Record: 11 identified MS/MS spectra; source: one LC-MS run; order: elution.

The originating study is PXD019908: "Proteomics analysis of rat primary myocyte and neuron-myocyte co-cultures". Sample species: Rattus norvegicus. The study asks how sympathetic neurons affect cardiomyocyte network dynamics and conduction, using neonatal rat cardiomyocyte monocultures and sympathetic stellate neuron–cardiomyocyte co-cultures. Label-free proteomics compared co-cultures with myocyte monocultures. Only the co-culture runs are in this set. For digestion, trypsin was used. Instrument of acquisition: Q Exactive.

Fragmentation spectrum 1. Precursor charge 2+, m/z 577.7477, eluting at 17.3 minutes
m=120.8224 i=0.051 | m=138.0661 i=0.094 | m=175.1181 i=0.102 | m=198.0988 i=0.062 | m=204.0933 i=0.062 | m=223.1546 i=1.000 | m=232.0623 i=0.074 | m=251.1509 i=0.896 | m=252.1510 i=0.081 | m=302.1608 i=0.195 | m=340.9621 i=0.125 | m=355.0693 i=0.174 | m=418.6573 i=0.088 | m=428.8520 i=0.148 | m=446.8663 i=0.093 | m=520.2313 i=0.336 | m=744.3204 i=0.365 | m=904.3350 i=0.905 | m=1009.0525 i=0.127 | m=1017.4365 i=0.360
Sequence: HLC[Carbamidomethyl]SHGQC[Carbamidomethyl]R (confidence 99%)
Formula: C44H71N19O14S2 | Share of listed intensity explained: 57% | Neutral mass: 1153.481 Da
Fragment assignments:
m=120.8224 i=0.051 <?> | m=138.0661 i=0.094 <?> | m=175.1181 i=0.102 <y1> | m=198.0988 i=0.062 <?> | m=204.0933 i=0.062 <?> | m=223.1546 i=1.000 <a2> | m=232.0623 i=0.074 <?> | m=251.1509 i=0.896 <b2> | m=252.1510 i=0.081 <?> | m=302.1608 i=0.195 <?> | m=340.9621 i=0.125 <?> | m=355.0693 i=0.174 <?> | m=418.6573 i=0.088 <?> | m=428.8520 i=0.148 <?> | m=446.8663 i=0.093 <?> | m=520.2313 i=0.336 <y4> | m=744.3204 i=0.365 <y6> | m=904.3350 i=0.905 <?> | m=1009.0525 i=0.127 <?> | m=1017.4365 i=0.360 <y8>

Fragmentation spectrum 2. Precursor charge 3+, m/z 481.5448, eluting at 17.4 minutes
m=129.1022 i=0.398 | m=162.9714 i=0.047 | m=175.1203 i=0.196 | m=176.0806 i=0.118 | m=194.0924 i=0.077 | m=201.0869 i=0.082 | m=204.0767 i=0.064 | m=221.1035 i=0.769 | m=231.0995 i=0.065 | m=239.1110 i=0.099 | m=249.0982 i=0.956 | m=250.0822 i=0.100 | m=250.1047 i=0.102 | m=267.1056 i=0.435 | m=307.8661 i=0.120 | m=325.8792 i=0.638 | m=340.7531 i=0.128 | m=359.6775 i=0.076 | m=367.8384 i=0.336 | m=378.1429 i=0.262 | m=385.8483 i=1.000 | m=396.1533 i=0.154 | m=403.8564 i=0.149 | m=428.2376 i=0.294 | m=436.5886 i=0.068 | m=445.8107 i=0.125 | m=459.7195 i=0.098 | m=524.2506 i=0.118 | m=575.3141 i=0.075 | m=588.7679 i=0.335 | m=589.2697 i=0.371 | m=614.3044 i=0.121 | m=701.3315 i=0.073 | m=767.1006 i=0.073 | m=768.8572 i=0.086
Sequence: EHEEAESGEGGRR (confidence 90%)
Formula: C55H87N21O25 | Share of listed intensity explained: 44% | Neutral mass: 1441.613 Da
Fragment assignments:
m=129.1022 i=0.398 <?> | m=162.9714 i=0.047 <?> | m=175.1203 i=0.196 <y1> | m=176.0806 i=0.118 <?> | m=194.0924 i=0.077 <?> | m=201.0869 i=0.082 <?> | m=204.0767 i=0.064 <?> | m=221.1035 i=0.769 <?> | m=231.0995 i=0.065 <?> | m=239.1110 i=0.099 <a2> | m=249.0982 i=0.956 <b2-18> | m=250.0822 i=0.100 <?> | m=250.1047 i=0.102 <?> | m=267.1056 i=0.435 <b2> | m=307.8661 i=0.120 <?> | m=325.8792 i=0.638 <?> | m=340.7531 i=0.128 <?> | m=359.6775 i=0.076 <y7^2+> | m=367.8384 i=0.336 <?> | m=378.1429 i=0.262 <b3-18> | m=385.8483 i=1.000 <?> | m=396.1533 i=0.154 <b3> | m=403.8564 i=0.149 <?> | m=428.2376 i=0.294 <y4-17> | m=436.5886 i=0.068 <?> | m=445.8107 i=0.125 <?> | m=459.7195 i=0.098 <y9^2+> | m=524.2506 i=0.118 <y10^2+> | m=575.3141 i=0.075 <?> | m=588.7679 i=0.335 <y11^2+> | m=589.2697 i=0.371 <y11^2+ isotope> | m=614.3044 i=0.121 <y6-17> | m=701.3315 i=0.073 <y7-17> | m=767.1006 i=0.073 <?> | m=768.8572 i=0.086 <?>

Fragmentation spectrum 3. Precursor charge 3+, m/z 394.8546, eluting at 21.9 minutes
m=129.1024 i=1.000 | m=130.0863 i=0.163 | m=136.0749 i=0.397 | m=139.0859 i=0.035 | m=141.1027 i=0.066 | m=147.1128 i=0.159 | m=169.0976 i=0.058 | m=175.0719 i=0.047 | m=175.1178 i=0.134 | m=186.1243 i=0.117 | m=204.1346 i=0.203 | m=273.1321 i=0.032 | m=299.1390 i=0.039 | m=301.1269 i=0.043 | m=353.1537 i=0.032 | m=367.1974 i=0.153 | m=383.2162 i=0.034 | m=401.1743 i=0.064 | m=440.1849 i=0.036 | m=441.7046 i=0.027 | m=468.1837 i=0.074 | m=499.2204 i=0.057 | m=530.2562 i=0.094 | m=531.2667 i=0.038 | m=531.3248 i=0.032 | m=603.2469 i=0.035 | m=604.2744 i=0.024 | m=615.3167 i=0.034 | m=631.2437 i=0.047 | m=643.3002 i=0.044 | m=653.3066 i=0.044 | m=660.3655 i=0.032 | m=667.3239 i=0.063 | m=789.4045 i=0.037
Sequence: GKDSQHYYGK (confidence 99%)
Formula: C52H75N15O17 | Share of listed intensity explained: 78% | Neutral mass: 1181.542 Da
Fragment assignments:
m=129.1024 i=1.000 <y1-18> | m=130.0863 i=0.163 <y1-17> | m=136.0749 i=0.397 <imm. Y> | m=139.0859 i=0.035 <?> | m=141.1027 i=0.066 <?> | m=147.1128 i=0.159 <y1> | m=169.0976 i=0.058 <b2-17> | m=175.0719 i=0.047 <?> | m=175.1178 i=0.134 <?> | m=186.1243 i=0.117 <b2> | m=204.1346 i=0.203 <y2> | m=273.1321 i=0.032 <int. HY-28> | m=299.1390 i=0.039 <?> | m=301.1269 i=0.043 <int. HY> | m=353.1537 i=0.032 <int. SQH> | m=367.1974 i=0.153 <y3> | m=383.2162 i=0.034 <?> | m=401.1743 i=0.064 <?> | m=440.1849 i=0.036 <?> | m=441.7046 i=0.027 <y7^2+> | m=468.1837 i=0.074 <int. DSQH> | m=499.2204 i=0.057 <y8^2+> | m=530.2562 i=0.094 <y4> | m=531.2667 i=0.038 <?> | m=531.3248 i=0.032 <?> | m=603.2469 i=0.035 <?> | m=604.2744 i=0.024 <?> | m=615.3167 i=0.034 <?> | m=631.2437 i=0.047 <?> | m=643.3002 i=0.044 <?> | m=653.3066 i=0.044 <b6> | m=660.3655 i=0.032 <?> | m=667.3239 i=0.063 <y5> | m=789.4045 i=0.037 <?>

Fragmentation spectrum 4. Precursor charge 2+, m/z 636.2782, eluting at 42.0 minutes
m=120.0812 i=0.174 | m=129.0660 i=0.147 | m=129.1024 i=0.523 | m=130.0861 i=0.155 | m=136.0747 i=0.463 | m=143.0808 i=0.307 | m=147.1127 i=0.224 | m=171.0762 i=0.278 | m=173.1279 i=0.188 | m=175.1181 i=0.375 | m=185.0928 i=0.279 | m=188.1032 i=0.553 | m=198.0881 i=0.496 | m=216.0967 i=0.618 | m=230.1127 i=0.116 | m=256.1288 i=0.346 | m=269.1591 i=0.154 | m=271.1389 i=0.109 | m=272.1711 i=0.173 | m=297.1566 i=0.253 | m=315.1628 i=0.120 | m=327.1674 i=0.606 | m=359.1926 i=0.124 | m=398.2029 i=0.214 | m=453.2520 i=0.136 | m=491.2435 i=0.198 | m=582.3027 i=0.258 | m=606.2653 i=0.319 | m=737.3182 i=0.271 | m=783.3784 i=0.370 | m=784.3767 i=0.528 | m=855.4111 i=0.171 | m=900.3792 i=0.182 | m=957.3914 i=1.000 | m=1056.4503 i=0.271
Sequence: NTVGYMDDQTK (confidence 99%)
Formula: C52H82N14O21S | Share of listed intensity explained: 55% | Neutral mass: 1270.542 Da
Fragment assignments:
m=120.0812 i=0.174 <?> | m=129.0660 i=0.147 <?> | m=129.1024 i=0.523 <y1-18> | m=130.0861 i=0.155 <y1-17> | m=136.0747 i=0.463 <imm. Y> | m=143.0808 i=0.307 <?> | m=147.1127 i=0.224 <y1> | m=171.0762 i=0.278 <?> | m=173.1279 i=0.188 <?> | m=175.1181 i=0.375 <?> | m=185.0928 i=0.279 <?> | m=188.1032 i=0.553 <a2> | m=198.0881 i=0.496 <b2-18> | m=216.0967 i=0.618 <b2> | m=230.1127 i=0.116 <int. QT> | m=256.1288 i=0.346 <?> | m=269.1591 i=0.154 <?> | m=271.1389 i=0.109 <?> | m=272.1711 i=0.173 <?> | m=297.1566 i=0.253 <b3-18> | m=315.1628 i=0.120 <b3> | m=327.1674 i=0.606 <?> | m=359.1926 i=0.124 <y3-17> | m=398.2029 i=0.214 <?> | m=453.2520 i=0.136 <?> | m=491.2435 i=0.198 <y4> | m=582.3027 i=0.258 <?> | m=606.2653 i=0.319 <y5> | m=737.3182 i=0.271 <y6> | m=783.3784 i=0.370 <?> | m=784.3767 i=0.528 <?> | m=855.4111 i=0.171 <?> | m=900.3792 i=0.182 <y7> | m=957.3914 i=1.000 <y8> | m=1056.4503 i=0.271 <y9>

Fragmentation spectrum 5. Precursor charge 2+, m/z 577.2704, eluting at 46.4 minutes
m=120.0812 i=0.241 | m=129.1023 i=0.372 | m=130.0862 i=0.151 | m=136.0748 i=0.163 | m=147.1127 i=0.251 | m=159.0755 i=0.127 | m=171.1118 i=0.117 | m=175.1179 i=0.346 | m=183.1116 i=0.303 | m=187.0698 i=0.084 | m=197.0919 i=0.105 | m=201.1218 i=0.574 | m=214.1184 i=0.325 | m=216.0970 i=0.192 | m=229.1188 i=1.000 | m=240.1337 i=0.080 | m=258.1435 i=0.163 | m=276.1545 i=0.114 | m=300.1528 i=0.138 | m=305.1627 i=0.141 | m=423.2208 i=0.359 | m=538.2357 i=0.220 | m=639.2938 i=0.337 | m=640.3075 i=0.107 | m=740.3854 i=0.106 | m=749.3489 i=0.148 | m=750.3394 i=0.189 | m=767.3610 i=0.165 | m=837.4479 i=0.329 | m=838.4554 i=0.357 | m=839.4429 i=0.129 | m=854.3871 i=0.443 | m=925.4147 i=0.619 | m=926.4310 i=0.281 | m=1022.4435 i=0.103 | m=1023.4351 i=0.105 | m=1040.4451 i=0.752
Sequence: IDASQTDFEK (confidence 99%)
Formula: C49H76N12O20 | Share of listed intensity explained: 68% | Neutral mass: 1152.526 Da
Fragment assignments:
m=120.0812 i=0.241 <imm. F> | m=129.1023 i=0.372 <y1-18> | m=130.0862 i=0.151 <y1-17> | m=136.0748 i=0.163 <?> | m=147.1127 i=0.251 <y1> | m=159.0755 i=0.127 <int. AS> | m=171.1118 i=0.117 <?> | m=175.1179 i=0.346 <?> | m=183.1116 i=0.303 <?> | m=187.0698 i=0.084 <int. DA> | m=197.0919 i=0.105 <?> | m=201.1218 i=0.574 <a2> | m=214.1184 i=0.325 <?> | m=216.0970 i=0.192 <int. SQ> | m=229.1188 i=1.000 <b2> | m=240.1337 i=0.080 <?> | m=258.1435 i=0.163 <y2-18> | m=276.1545 i=0.114 <y2> | m=300.1528 i=0.138 <b3> | m=305.1627 i=0.141 <?> | m=423.2208 i=0.359 <y3> | m=538.2357 i=0.220 <?> | m=639.2938 i=0.337 <y5> | m=640.3075 i=0.107 <?> | m=740.3854 i=0.106 <?> | m=749.3489 i=0.148 <y6-18> | m=750.3394 i=0.189 <y6-17> | m=767.3610 i=0.165 <y6> | m=837.4479 i=0.329 <?> | m=838.4554 i=0.357 <?> | m=839.4429 i=0.129 <?> | m=854.3871 i=0.443 <y7> | m=925.4147 i=0.619 <y8> | m=926.4310 i=0.281 <?> | m=1022.4435 i=0.103 <y9-18> | m=1023.4351 i=0.105 <y9-17> | m=1040.4451 i=0.752 <y9>

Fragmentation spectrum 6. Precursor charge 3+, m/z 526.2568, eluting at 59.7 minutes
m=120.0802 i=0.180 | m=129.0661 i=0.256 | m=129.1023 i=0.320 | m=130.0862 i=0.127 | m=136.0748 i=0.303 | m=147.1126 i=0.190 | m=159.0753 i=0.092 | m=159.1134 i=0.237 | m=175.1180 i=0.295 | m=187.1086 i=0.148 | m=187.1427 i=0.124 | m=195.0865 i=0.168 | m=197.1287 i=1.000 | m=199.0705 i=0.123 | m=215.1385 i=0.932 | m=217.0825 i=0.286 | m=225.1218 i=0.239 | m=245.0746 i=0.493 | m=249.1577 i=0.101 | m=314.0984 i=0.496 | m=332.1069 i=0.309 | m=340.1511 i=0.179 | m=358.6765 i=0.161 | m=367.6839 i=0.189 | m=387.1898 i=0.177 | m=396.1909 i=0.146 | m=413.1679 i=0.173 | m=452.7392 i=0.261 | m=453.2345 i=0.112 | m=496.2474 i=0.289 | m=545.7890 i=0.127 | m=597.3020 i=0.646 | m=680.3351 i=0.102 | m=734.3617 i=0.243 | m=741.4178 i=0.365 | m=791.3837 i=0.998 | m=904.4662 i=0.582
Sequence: EIDESVLGHTGTYR (confidence 99%)
Formula: C67H105N19O25 | Share of listed intensity explained: 61% | Neutral mass: 1575.749 Da
Fragment assignments:
m=120.0802 i=0.180 <?> | m=129.0661 i=0.256 <?> | m=129.1023 i=0.320 <?> | m=130.0862 i=0.127 <?> | m=136.0748 i=0.303 <imm. Y> | m=147.1126 i=0.190 <?> | m=159.0753 i=0.092 <int. TG> | m=159.1134 i=0.237 <int. SV-28> | m=175.1180 i=0.295 <y1> | m=187.1086 i=0.148 <int. SV> | m=187.1427 i=0.124 <?> | m=195.0865 i=0.168 <int. GH> | m=197.1287 i=1.000 <?> | m=199.0705 i=0.123 <int. ES-18> | m=215.1385 i=0.932 <a2> | m=217.0825 i=0.286 <int. ES> | m=225.1218 i=0.239 <b2-18> | m=245.0746 i=0.493 <?> | m=249.1577 i=0.101 <?> | m=314.0984 i=0.496 <?> | m=332.1069 i=0.309 <?> | m=340.1511 i=0.179 <b3-18> | m=358.6765 i=0.161 <y6-18^2+> | m=367.6839 i=0.189 <y6^2+> | m=387.1898 i=0.177 <y7-18^2+> | m=396.1909 i=0.146 <y7^2+> | m=413.1679 i=0.173 <?> | m=452.7392 i=0.261 <y8^2+> | m=453.2345 i=0.112 <?> | m=496.2474 i=0.289 <y4> | m=545.7890 i=0.127 <y10^2+> | m=597.3020 i=0.646 <y5> | m=680.3351 i=0.102 <?> | m=734.3617 i=0.243 <y6> | m=741.4178 i=0.365 <?> | m=791.3837 i=0.998 <y7> | m=904.4662 i=0.582 <y8>

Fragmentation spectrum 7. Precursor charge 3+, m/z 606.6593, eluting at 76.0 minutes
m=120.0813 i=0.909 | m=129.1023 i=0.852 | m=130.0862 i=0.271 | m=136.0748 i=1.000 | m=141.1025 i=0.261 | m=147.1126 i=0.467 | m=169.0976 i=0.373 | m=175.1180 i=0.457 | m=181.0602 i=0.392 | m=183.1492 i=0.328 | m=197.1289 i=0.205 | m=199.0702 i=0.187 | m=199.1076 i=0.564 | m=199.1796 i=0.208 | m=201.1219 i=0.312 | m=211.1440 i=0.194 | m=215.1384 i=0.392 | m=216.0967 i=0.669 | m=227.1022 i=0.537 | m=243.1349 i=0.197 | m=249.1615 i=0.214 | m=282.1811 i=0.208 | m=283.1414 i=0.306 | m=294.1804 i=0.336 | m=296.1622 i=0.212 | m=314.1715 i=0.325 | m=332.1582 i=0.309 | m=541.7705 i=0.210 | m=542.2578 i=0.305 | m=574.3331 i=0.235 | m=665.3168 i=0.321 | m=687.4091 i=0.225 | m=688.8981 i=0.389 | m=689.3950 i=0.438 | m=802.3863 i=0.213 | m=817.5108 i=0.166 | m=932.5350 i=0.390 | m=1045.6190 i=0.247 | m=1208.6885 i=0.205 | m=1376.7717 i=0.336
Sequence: SQPEPAYLDTLNTLKK (confidence 90%)
Formula: C81H132N20O27 | Share of listed intensity explained: 41% | Neutral mass: 1816.956 Da
Fragment assignments:
m=120.0813 i=0.909 <?> | m=129.1023 i=0.852 <y1-18> | m=130.0862 i=0.271 <y1-17> | m=136.0748 i=1.000 <imm. Y> | m=141.1025 i=0.261 <?> | m=147.1126 i=0.467 <y1> | m=169.0976 i=0.373 <?> | m=175.1180 i=0.457 <?> | m=181.0602 i=0.392 <?> | m=183.1492 i=0.328 <?> | m=197.1289 i=0.205 <?> | m=199.0702 i=0.187 <b2-17> | m=199.1076 i=0.564 <?> | m=199.1796 i=0.208 <?> | m=201.1219 i=0.312 <?> | m=211.1440 i=0.194 <?> | m=215.1384 i=0.392 <?> | m=216.0967 i=0.669 <b2> | m=227.1022 i=0.537 <?> | m=243.1349 i=0.197 <?> | m=249.1615 i=0.214 <?> | m=282.1811 i=0.208 <?> | m=283.1414 i=0.306 <?> | m=294.1804 i=0.336 <?> | m=296.1622 i=0.212 <?> | m=314.1715 i=0.325 <?> | m=332.1582 i=0.309 <int. PAY> | m=541.7705 i=0.210 <?> | m=542.2578 i=0.305 <?> | m=574.3331 i=0.235 <?> | m=665.3168 i=0.321 <?> | m=687.4091 i=0.225 <?> | m=688.8981 i=0.389 <y12^2+> | m=689.3950 i=0.438 <y12^2+ isotope> | m=802.3863 i=0.213 <?> | m=817.5108 i=0.166 <y7> | m=932.5350 i=0.390 <y8> | m=1045.6190 i=0.247 <y9> | m=1208.6885 i=0.205 <y10> | m=1376.7717 i=0.336 <y12>

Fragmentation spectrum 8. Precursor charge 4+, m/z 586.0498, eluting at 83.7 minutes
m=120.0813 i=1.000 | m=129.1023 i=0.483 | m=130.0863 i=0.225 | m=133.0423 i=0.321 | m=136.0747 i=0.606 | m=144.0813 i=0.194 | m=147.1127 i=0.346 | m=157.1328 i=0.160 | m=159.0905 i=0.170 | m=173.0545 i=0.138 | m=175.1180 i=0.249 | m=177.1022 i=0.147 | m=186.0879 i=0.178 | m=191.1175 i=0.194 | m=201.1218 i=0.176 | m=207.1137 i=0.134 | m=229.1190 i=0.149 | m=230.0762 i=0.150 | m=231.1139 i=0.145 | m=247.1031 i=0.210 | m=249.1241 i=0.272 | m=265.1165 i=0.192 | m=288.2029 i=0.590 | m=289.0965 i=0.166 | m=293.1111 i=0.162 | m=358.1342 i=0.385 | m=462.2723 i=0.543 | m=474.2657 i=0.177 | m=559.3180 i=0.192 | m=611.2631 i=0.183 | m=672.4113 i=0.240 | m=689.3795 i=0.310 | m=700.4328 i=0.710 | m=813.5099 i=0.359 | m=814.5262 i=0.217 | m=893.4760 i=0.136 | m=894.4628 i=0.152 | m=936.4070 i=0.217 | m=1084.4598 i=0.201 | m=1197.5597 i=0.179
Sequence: KYGIPLC[Carbamidomethyl]QAILDETKGDYEK (confidence 90%)
Formula: C104H165N25O34S | Share of listed intensity explained: 33% | Neutral mass: 2340.170 Da
Fragment assignments:
m=120.0813 i=1.000 <?> | m=129.1023 i=0.483 <y1-18> | m=130.0863 i=0.225 <y1-17> | m=133.0423 i=0.321 <imm. C(cam)> | m=136.0747 i=0.606 <imm. Y> | m=144.0813 i=0.194 <?> | m=147.1127 i=0.346 <y1> | m=157.1328 i=0.160 <?> | m=159.0905 i=0.170 <?> | m=173.0545 i=0.138 <?> | m=175.1180 i=0.249 <?> | m=177.1022 i=0.147 <?> | m=186.0879 i=0.178 <?> | m=191.1175 i=0.194 <?> | m=201.1218 i=0.176 <?> | m=207.1137 i=0.134 <?> | m=229.1190 i=0.149 <?> | m=230.0762 i=0.150 <?> | m=231.1139 i=0.145 <?> | m=247.1031 i=0.210 <?> | m=249.1241 i=0.272 <?> | m=265.1165 i=0.192 <?> | m=288.2029 i=0.590 <?> | m=289.0965 i=0.166 <?> | m=293.1111 i=0.162 <?> | m=358.1342 i=0.385 <?> | m=462.2723 i=0.543 <b4> | m=474.2657 i=0.177 <?> | m=559.3180 i=0.192 <b5> | m=611.2631 i=0.183 <y5> | m=672.4113 i=0.240 <b6> | m=689.3795 i=0.310 <?> | m=700.4328 i=0.710 <?> | m=813.5099 i=0.359 <?> | m=814.5262 i=0.217 <?> | m=893.4760 i=0.136 <?> | m=894.4628 i=0.152 <b16^2+> | m=936.4070 i=0.217 <?> | m=1084.4598 i=0.201 <y9> | m=1197.5597 i=0.179 <y10>

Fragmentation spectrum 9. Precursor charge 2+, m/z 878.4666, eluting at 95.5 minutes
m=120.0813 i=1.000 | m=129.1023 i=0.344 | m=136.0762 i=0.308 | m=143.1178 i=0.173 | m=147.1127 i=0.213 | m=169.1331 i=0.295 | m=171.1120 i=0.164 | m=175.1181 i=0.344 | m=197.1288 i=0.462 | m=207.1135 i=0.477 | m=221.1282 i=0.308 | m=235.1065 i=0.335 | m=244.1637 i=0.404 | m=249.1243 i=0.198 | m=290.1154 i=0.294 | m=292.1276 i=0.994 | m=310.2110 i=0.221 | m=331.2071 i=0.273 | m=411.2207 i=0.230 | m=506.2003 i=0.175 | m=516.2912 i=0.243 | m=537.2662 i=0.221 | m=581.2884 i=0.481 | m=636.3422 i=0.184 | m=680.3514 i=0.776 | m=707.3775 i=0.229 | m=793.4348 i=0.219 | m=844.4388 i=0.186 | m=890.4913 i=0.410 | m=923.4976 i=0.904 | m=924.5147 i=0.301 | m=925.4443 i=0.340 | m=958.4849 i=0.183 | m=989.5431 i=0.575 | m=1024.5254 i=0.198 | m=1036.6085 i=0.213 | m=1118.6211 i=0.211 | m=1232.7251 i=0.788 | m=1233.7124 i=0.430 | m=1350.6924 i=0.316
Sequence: SFGMTPVLPAFAGHVPK (confidence 90%)
Formula: C83H126N20O20S | Share of listed intensity explained: 45% | Neutral mass: 1754.919 Da
Fragment assignments:
m=120.0813 i=1.000 <imm. F> | m=129.1023 i=0.344 <y1-18> | m=136.0762 i=0.308 <?> | m=143.1178 i=0.173 <?> | m=147.1127 i=0.213 <y1> | m=169.1331 i=0.295 <?> | m=171.1120 i=0.164 <?> | m=175.1181 i=0.344 <?> | m=197.1288 i=0.462 <?> | m=207.1135 i=0.477 <a2> | m=221.1282 i=0.308 <?> | m=235.1065 i=0.335 <b2> | m=244.1637 i=0.404 <y2> | m=249.1243 i=0.198 <?> | m=290.1154 i=0.294 <int. GMT> | m=292.1276 i=0.994 <b3> | m=310.2110 i=0.221 <int. PVL> | m=331.2071 i=0.273 <?> | m=411.2207 i=0.230 <?> | m=506.2003 i=0.175 <b5-18> | m=516.2912 i=0.243 <?> | m=537.2662 i=0.221 <?> | m=581.2884 i=0.481 <?> | m=636.3422 i=0.184 <?> | m=680.3514 i=0.776 <?> | m=707.3775 i=0.229 <?> | m=793.4348 i=0.219 <?> | m=844.4388 i=0.186 <?> | m=890.4913 i=0.410 <?> | m=923.4976 i=0.904 <y9> | m=924.5147 i=0.301 <?> | m=925.4443 i=0.340 <?> | m=958.4849 i=0.183 <?> | m=989.5431 i=0.575 <?> | m=1024.5254 i=0.198 <?> | m=1036.6085 i=0.213 <y10> | m=1118.6211 i=0.211 <y11-17> | m=1232.7251 i=0.788 <y12> | m=1233.7124 i=0.430 <?> | m=1350.6924 i=0.316 <?>

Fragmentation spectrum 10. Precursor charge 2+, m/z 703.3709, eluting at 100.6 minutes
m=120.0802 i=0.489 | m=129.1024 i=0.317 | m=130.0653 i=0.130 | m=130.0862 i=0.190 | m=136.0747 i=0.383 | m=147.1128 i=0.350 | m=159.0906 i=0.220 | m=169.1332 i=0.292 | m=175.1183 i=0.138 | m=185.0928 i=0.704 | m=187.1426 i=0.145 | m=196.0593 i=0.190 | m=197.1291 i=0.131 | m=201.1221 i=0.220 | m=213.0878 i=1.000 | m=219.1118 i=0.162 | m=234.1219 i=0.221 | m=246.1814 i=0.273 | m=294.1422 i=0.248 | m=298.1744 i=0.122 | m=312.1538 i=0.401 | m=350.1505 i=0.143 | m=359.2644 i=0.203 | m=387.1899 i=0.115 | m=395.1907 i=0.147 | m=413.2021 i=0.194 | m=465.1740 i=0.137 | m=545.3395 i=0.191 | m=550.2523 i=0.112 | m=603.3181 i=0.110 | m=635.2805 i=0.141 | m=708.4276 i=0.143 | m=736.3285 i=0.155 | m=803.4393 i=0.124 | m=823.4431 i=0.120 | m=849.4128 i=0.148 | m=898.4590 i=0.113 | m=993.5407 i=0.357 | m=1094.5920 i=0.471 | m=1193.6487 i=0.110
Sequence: DPVTGLDYWIVK (confidence 99%)
Formula: C67H100N14O19 | Share of listed intensity explained: 74% | Neutral mass: 1404.727 Da
Fragment assignments:
m=120.0802 i=0.489 <?> | m=129.1024 i=0.317 <y1-18> | m=130.0653 i=0.130 <?> | m=130.0862 i=0.190 <y1-17> | m=136.0747 i=0.383 <imm. Y> | m=147.1128 i=0.350 <y1> | m=159.0906 i=0.220 <imm. W> | m=169.1332 i=0.292 <int. PV-28> | m=175.1183 i=0.138 <?> | m=185.0928 i=0.704 <a2> | m=187.1426 i=0.145 <?> | m=196.0593 i=0.190 <?> | m=197.1291 i=0.131 <int. PV> | m=201.1221 i=0.220 <int. VT> | m=213.0878 i=1.000 <b2> | m=219.1118 i=0.162 <?> | m=234.1219 i=0.221 <?> | m=246.1814 i=0.273 <y2> | m=294.1422 i=0.248 <b3-18> | m=298.1744 i=0.122 <int. PVT> | m=312.1538 i=0.401 <b3> | m=350.1505 i=0.143 <int. YW> | m=359.2644 i=0.203 <y3> | m=387.1899 i=0.115 <int. TGLD> | m=395.1907 i=0.147 <b4-18> | m=413.2021 i=0.194 <b4> | m=465.1740 i=0.137 <int. DYW> | m=545.3395 i=0.191 <y4> | m=550.2523 i=0.112 <?> | m=603.3181 i=0.110 <?> | m=635.2805 i=0.141 <?> | m=708.4276 i=0.143 <?> | m=736.3285 i=0.155 <?> | m=803.4393 i=0.124 <?> | m=823.4431 i=0.120 <y6> | m=849.4128 i=0.148 <?> | m=898.4590 i=0.113 <?> | m=993.5407 i=0.357 <y8> | m=1094.5920 i=0.471 <y9> | m=1193.6487 i=0.110 <y10>

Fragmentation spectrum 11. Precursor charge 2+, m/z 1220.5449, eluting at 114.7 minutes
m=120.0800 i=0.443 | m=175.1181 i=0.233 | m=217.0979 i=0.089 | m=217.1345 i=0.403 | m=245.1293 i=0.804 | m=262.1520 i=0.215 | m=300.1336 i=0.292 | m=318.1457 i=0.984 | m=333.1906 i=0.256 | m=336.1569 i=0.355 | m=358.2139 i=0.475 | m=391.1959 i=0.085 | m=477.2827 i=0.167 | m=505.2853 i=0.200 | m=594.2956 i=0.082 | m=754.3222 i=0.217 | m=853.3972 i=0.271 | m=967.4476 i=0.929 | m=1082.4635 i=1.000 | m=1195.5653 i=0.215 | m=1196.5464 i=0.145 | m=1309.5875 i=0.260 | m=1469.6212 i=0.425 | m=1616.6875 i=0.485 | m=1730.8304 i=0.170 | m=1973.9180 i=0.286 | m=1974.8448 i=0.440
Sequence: FTTMPFLFC[Carbamidomethyl]NVDNVC[Carbamidomethyl]NFASR (confidence 90%)
Formula: C108H158N28O31S3 | Share of listed intensity explained: 50% | Neutral mass: 2439.075 Da
Fragment assignments:
m=120.0800 i=0.443 <imm. F> | m=175.1181 i=0.233 <y1> | m=217.0979 i=0.089 <?> | m=217.1345 i=0.403 <?> | m=245.1293 i=0.804 <y2-17> | m=262.1520 i=0.215 <y2> | m=300.1336 i=0.292 <?> | m=318.1457 i=0.984 <?> | m=333.1906 i=0.256 <y3> | m=336.1569 i=0.355 <?> | m=358.2139 i=0.475 <int. PFL> | m=391.1959 i=0.085 <?> | m=477.2827 i=0.167 <?> | m=505.2853 i=0.200 <?> | m=594.2956 i=0.082 <y5> | m=754.3222 i=0.217 <y6> | m=853.3972 i=0.271 <y7> | m=967.4476 i=0.929 <y8> | m=1082.4635 i=1.000 <y9> | m=1195.5653 i=0.215 <?> | m=1196.5464 i=0.145 <?> | m=1309.5875 i=0.260 <?> | m=1469.6212 i=0.425 <?> | m=1616.6875 i=0.485 <?> | m=1730.8304 i=0.170 <?> | m=1973.9180 i=0.286 <?> | m=1974.8448 i=0.440 <?>